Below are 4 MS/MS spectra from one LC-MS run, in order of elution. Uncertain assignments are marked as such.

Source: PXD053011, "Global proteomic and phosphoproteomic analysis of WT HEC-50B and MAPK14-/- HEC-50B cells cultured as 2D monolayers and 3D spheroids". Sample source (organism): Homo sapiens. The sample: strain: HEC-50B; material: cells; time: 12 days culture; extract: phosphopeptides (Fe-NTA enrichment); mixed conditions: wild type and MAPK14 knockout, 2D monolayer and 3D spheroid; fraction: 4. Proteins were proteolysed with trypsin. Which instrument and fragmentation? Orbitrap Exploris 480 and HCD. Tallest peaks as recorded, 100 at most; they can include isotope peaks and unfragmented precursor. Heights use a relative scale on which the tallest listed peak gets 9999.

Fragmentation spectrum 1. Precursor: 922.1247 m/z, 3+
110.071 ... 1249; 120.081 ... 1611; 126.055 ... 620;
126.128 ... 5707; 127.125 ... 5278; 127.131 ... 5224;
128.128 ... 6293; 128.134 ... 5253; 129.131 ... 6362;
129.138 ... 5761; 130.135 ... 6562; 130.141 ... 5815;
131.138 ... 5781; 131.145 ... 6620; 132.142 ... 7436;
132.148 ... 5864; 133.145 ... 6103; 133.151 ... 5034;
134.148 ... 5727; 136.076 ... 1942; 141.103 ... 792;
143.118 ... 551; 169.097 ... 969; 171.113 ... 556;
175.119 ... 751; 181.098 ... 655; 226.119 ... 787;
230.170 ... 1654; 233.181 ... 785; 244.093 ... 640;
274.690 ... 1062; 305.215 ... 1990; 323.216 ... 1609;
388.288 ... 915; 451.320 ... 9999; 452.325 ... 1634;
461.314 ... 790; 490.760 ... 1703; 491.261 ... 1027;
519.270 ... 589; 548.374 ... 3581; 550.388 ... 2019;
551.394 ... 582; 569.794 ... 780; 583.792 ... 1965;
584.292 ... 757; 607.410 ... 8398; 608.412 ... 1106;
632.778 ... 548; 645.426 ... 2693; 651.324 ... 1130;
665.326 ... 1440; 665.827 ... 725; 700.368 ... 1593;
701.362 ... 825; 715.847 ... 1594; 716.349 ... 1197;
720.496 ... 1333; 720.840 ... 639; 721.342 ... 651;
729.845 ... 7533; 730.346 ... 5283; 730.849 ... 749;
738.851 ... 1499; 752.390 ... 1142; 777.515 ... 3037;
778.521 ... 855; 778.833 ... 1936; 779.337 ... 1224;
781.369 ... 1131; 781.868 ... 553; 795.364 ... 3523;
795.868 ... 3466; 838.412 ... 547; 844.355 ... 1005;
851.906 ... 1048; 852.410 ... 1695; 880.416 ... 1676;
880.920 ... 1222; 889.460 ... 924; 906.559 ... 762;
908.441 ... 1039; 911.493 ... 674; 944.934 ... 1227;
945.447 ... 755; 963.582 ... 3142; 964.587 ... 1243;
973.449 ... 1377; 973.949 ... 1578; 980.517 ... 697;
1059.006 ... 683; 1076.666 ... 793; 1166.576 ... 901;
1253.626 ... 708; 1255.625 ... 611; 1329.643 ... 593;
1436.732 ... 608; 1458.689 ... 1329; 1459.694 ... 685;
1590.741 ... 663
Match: (tmtpro)-RTGYES(ph)GEYEMLGEGLGVK(tmtpro) via the M+1 peak
Estimated probability: 0.99
Cleavages seen: 12 of 18; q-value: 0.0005; Protein's organism: Homo sapiens
Fragment ions: 451.320 -> y_1; 550.388 -> y_2; 607.410 -> y_3; 720.496 -> y_4; 777.515 -> y_5; 906.559 -> y_6; 963.582 -> y_7; 1076.666 -> y_8; 461.314 -> b_1; 911.493 -> b_5; 632.778 -> b_8(2+); 778.833 -> b_10(2+); 844.355 -> b_11(2+); 980.517 -> b_6-98; 490.760 -> b_6-98(2+); 519.270 -> b_7-98(2+); 1166.576 -> b_8-98; 583.792 -> b_8-98(2+); 1329.643 -> b_9-98; 665.326 -> b_9-98(2+); 1458.689 -> b_10-98; 729.845 -> b_10-98(2+); 795.364 -> b_11-98(2+); 851.906 -> b_12-98(2+); 880.416 -> b_13-98(2+); 944.934 -> b_14-98(2+); 973.449 -> b_15-98(2+); 143.118 -> internal LG-28; 171.113 -> internal LG; 244.093 -> internal GEG; 136.076 -> Y immonium; 305.215 -> cleaved tag; 126.128 -> reporter; 127.125 -> reporter; 127.131 -> reporter; 128.128 -> reporter; 128.134 -> reporter; 129.131 -> reporter; 129.138 -> reporter; 130.135 -> reporter; 130.141 -> reporter; 131.138 -> reporter; 131.145 -> reporter; 132.142 -> reporter; 132.148 -> reporter; 133.145 -> reporter; 133.151 -> reporter; 134.148 -> reporter; 452.325 -> y_1 isotope; 491.261 -> b_6-98(2+) isotope; 551.394 -> y_2 isotope; 584.292 -> b_8-98(2+) isotope; 608.412 -> y_3 isotope; 665.827 -> b_9-98(2+) isotope; 730.346 -> b_10-98(2+) isotope; 730.849 -> b_10-98(2+) 2nd isotope; 778.521 -> y_5 isotope; 779.337 -> b_10(2+) isotope; 795.868 -> b_11-98(2+) isotope; 852.410 -> b_12-98(2+) isotope; 880.920 -> b_13-98(2+) isotope; 964.587 -> y_7 isotope; 973.949 -> b_15-98(2+) isotope; 1459.694 -> b_10-98 isotope

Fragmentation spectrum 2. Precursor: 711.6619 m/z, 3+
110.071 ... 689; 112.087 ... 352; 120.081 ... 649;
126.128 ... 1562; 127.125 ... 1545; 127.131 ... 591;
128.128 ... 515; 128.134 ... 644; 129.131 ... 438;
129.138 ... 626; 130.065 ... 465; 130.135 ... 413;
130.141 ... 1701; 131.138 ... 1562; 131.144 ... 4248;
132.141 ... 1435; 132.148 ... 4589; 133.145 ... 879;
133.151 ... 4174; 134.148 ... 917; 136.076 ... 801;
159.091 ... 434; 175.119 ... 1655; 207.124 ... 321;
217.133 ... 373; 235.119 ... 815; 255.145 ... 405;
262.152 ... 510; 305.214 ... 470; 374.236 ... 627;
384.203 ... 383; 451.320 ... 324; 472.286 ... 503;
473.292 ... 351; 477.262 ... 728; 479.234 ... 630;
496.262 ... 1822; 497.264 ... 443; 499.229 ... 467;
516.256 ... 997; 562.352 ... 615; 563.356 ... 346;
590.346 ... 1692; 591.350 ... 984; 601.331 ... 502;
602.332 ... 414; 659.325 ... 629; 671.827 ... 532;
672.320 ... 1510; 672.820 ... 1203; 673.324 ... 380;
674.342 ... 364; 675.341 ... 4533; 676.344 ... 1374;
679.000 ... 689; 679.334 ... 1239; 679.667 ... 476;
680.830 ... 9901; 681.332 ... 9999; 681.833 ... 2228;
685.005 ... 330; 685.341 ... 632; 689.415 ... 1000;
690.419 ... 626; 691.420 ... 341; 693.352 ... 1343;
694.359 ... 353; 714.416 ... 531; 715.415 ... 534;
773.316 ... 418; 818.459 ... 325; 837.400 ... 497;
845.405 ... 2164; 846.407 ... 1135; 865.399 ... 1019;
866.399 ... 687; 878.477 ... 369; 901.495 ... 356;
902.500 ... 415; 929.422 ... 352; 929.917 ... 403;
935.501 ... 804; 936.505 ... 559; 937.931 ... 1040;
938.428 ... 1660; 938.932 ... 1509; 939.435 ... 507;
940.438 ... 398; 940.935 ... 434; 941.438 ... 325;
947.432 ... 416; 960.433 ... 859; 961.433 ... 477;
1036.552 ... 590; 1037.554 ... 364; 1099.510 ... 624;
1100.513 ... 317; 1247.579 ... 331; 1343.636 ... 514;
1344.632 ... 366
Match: (tmtpro)-S(ph)WDPFRDWYPHSR
Estimated probability: 0.99
Precursor error: +2.3 ppm; Cleavages seen: 7 of 12; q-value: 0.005; Protein's organism: Homo sapiens
Fragment ions: 175.119 -> y_1; 262.152 -> y_2; 496.262 -> y_4; 659.325 -> y_5; 845.405 -> y_6; 960.433 -> y_7; 680.830 -> y_10(2+); 773.316 -> b_3; 479.234 -> y_4-17; 1099.510 -> y_8-17; 1343.636 -> y_10-17; 671.827 -> y_10-18(2+); 672.320 -> y_10-17(2+); 675.341 -> b_3-98; 679.000 -> precursor-98(3+); 207.124 -> internal PH-28; 235.119 -> internal PH; 516.256 -> internal DPFR; 865.399 -> internal PFRDWY; 110.071 -> H immonium; 112.087 -> R-17 immonium; 120.081 -> F immonium; 136.076 -> Y immonium; 159.091 -> W immonium; 305.214 -> cleaved tag; 126.128 -> reporter; 127.125 -> reporter; 127.131 -> reporter; 128.128 -> reporter; 128.134 -> reporter; 129.131 -> reporter; 129.138 -> reporter; 130.135 -> reporter; 130.141 -> reporter; 131.138 -> reporter; 131.144 -> reporter; 132.141 -> reporter; 132.148 -> reporter; 133.145 -> reporter; 133.151 -> reporter; 134.148 -> reporter; 497.264 -> y_4 isotope; 672.820 -> y_10-17(2+) isotope; 673.324 -> y_10-17(2+) 2nd isotope; 676.344 -> b_3-98 isotope; 679.334 -> precursor-98(3+) isotope; 679.667 -> precursor-98(3+) 2nd isotope; 681.332 -> y_10(2+) isotope; 681.833 -> y_10(2+) 2nd isotope; 846.407 -> y_6 isotope; 866.399 -> internal PFRDWY isotope; 961.433 -> y_7 isotope; 1100.513 -> y_8-17 isotope; 1344.632 -> y_10-17 isotope

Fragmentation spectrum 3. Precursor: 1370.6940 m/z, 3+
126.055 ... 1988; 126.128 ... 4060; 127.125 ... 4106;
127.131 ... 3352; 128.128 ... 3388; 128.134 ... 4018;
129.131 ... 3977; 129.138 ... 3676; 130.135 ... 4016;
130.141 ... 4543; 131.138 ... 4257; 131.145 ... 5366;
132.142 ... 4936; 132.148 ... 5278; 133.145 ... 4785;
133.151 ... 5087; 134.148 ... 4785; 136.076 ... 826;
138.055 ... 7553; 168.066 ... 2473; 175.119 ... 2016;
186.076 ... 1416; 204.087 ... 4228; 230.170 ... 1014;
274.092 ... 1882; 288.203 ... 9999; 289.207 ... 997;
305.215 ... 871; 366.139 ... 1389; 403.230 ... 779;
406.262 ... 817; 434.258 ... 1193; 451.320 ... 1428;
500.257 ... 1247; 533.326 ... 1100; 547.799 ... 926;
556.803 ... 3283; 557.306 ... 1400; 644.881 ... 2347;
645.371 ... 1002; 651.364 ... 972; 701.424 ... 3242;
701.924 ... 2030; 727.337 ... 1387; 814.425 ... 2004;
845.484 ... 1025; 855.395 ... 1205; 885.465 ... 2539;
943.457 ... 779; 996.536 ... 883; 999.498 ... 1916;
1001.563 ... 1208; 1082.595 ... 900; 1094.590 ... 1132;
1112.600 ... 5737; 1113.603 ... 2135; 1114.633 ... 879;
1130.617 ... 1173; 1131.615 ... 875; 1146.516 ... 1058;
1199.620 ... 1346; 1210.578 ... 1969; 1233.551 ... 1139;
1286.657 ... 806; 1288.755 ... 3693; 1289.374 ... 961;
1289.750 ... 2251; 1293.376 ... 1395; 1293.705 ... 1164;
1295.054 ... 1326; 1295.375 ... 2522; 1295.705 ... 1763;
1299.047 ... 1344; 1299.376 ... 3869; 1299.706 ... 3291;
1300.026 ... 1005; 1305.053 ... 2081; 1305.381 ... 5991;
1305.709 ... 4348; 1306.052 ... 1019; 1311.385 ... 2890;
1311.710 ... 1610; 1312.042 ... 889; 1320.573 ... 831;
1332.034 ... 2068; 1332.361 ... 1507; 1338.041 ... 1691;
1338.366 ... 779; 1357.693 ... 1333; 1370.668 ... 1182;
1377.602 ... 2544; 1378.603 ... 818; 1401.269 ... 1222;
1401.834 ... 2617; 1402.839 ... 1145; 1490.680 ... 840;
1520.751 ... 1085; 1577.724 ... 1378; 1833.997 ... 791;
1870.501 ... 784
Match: (tmtpro)-EVSS(ph)RPST(ph)PGLSVVSGISATSEDIPNK(tmtpro)IEDLR via the M+1 peak
Estimated probability: 0.30
Alternatives: (tmtpro)-EVS(ph)SRPST(ph)PGLSVVSGISATSEDIPNK(tmtpro)IEDLR via the M+1 peak (confidence 0.30); (tmtpro)-EVSS(ph)RPSTPGLS(ph)VVSGISATSEDIPNK(tmtpro)IEDLR via the M+1 peak (confidence 0.05); (tmtpro)-EVS(ph)SRPSTPGLS(ph)VVSGISATSEDIPNK(tmtpro)IEDLR via the M+1 peak (confidence 0.05)
The peaks do not settle the modification site.
Fragment ions, taking the likeliest candidate: 175.119 -> y_1; 288.203 -> y_2; 403.230 -> y_3; 1288.755 -> y_8; 644.881 -> y_8(2+); 1401.834 -> y_9; 701.424 -> y_9(2+); 1833.997 -> y_13; 996.536 -> y_15(2+); 1401.269 -> y_24(2+); 434.258 -> b_1; 533.326 -> b_2; 943.457 -> b_5; 845.484 -> b_5-98; 1210.578 -> b_8-98; 406.262 -> a_1; 1001.563 -> internal PNK(tmtpro)IED; 305.215 -> cleaved tag; 126.128 -> reporter; 127.125 -> reporter; 127.131 -> reporter; 128.128 -> reporter; 128.134 -> reporter; 129.131 -> reporter; 129.138 -> reporter; 130.135 -> reporter; 130.141 -> reporter; 131.138 -> reporter; 131.145 -> reporter; 132.142 -> reporter; 132.148 -> reporter; 133.145 -> reporter; 133.151 -> reporter; 134.148 -> reporter; 289.207 -> y_2 isotope; 701.924 -> y_9(2+) isotope; 1289.750 -> y_8 isotope; 1402.839 -> y_9 isotope

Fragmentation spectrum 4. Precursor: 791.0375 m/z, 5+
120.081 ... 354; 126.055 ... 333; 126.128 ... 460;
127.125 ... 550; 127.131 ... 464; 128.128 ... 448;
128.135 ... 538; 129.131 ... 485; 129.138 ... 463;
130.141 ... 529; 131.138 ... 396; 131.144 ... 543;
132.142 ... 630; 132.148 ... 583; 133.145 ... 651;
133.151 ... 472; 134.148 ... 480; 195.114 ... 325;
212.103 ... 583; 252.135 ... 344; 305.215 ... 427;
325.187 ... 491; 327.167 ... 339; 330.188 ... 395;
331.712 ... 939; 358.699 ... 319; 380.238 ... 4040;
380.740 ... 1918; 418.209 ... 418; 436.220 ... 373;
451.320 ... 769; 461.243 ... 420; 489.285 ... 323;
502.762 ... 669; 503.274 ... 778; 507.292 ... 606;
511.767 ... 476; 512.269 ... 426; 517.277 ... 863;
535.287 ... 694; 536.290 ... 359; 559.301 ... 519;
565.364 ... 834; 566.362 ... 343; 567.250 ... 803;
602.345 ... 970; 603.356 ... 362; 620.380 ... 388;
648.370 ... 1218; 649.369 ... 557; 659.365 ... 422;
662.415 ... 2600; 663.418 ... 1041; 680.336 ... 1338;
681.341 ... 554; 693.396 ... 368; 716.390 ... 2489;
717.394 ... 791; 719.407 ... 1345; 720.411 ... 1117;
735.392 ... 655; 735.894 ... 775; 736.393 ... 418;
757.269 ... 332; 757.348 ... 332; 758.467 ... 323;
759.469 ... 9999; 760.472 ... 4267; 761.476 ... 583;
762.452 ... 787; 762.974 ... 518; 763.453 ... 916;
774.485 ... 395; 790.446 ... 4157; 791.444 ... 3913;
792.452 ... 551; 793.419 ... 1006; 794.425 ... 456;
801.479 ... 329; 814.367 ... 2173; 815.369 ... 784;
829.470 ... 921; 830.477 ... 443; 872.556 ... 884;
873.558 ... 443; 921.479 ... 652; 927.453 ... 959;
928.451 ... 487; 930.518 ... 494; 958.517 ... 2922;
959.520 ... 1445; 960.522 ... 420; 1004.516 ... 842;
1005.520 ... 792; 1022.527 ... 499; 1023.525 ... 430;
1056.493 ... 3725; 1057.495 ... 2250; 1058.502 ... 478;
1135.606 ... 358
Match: (tmtpro)-ES(ph)VGGLEPPGPSVIAAPPSGGGNILQTLVLPPNK(tmtpro)
Estimated probability: 0.90
Precursor error: +2.4 ppm; Cleavages seen: 9 of 33; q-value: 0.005; Protein's organism: Homo sapiens
Fragment ions: 451.320 -> y_1; 565.364 -> y_2; 662.415 -> y_3; 331.712 -> y_3(2+); 759.469 -> y_4; 380.238 -> y_4(2+); 872.556 -> y_5; 757.348 -> b_4; 814.367 -> b_5; 927.453 -> b_6; 1056.493 -> b_7; 503.274 -> b_2-98; 602.345 -> b_3-98; 659.365 -> b_4-98; 716.390 -> b_5-98; 829.470 -> b_6-98; 958.517 -> b_7-98; 195.114 -> internal PP; 212.103 -> internal PN; 252.135 -> internal PPG; 436.220 -> internal PPGPS; 535.287 -> internal PPGPSV; 305.215 -> cleaved tag; 126.128 -> reporter; 127.125 -> reporter; 127.131 -> reporter; 128.128 -> reporter; 128.135 -> reporter; 129.131 -> reporter; 129.138 -> reporter; 130.141 -> reporter; 131.138 -> reporter; 131.144 -> reporter; 132.142 -> reporter; 132.148 -> reporter; 133.145 -> reporter; 133.151 -> reporter; 134.148 -> reporter; 380.740 -> y_4(2+) isotope; 536.290 -> internal PPGPSV isotope; 566.362 -> y_2 isotope; 663.418 -> y_3 isotope; 717.394 -> b_5-98 isotope; 760.472 -> y_4 isotope; 761.476 -> y_4 2nd isotope; 815.369 -> b_5 isotope; 830.477 -> b_6-98 isotope; 873.558 -> y_5 isotope; 928.451 -> b_6 isotope; 959.520 -> b_7-98 isotope; 960.522 -> b_7-98 2nd isotope; 1057.495 -> b_7 isotope; 1058.502 -> b_7 2nd isotope